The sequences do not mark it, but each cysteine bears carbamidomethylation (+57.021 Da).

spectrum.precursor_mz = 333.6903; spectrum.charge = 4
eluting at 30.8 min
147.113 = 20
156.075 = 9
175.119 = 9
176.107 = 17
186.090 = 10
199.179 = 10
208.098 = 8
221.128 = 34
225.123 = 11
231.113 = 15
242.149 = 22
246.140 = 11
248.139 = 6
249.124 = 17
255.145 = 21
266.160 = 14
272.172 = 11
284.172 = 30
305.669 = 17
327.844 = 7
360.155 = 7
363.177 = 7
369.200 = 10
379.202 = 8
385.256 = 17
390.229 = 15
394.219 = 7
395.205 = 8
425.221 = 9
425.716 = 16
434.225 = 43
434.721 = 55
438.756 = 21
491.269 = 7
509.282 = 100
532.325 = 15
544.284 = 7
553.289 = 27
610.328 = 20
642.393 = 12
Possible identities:
1) LLDNPHKEPLR - 98%
Modified residues: none
Elemental formula: C59H98N18O17
Theoretical neutral mass: 1330.7357 Da
Explained intensity: 14%
Specificity: one end was not made by the enzyme
Peak labels:
147.113 = 20 = ?
156.075 = 9 = ?
175.119 = 9 = y1
176.107 = 17 = ?
186.090 = 10 = ?
199.179 = 10 = a2
208.098 = 8 = ?
221.128 = 34 = ?
225.123 = 11 = ?
231.113 = 15 = ?
242.149 = 22 = ?
246.140 = 11 = ?
248.139 = 6 = ?
249.124 = 17 = ?
255.145 = 21 = ?
266.160 = 14 = ?
272.172 = 11 = ?
284.172 = 30 = ?
305.669 = 17 = ?
327.844 = 7 = ?
360.155 = 7 = ?
363.177 = 7 = ?
369.200 = 10 = y9+++
379.202 = 8 = ?
385.256 = 17 = y3
390.229 = 15 = y6++
394.219 = 7 = ?
395.205 = 8 = ?
425.221 = 9 = ?
425.716 = 16 = ?
434.225 = 43 = ?
434.721 = 55 = ?
438.756 = 21 = y7++
491.269 = 7 = ?
509.282 = 100 = ?
532.325 = 15 = ?
544.284 = 7 = y9-H2O++
553.289 = 27 = ?
610.328 = 20 = ?
642.393 = 12 = y5

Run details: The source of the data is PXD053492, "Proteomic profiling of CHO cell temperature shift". The sample derives from Cricetulus griseus. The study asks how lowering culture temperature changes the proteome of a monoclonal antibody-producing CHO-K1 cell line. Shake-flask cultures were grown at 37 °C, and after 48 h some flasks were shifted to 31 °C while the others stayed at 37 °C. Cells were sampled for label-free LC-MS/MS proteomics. Experimental condition: strain: CHO-K1 (monoclonal antibody producing); material: cells; medium: SFM-II; treatment: 37 °C (no shift). Digestion enzyme: trypsin. Instrument: Orbitrap Eclipse (fragmentation by HCD).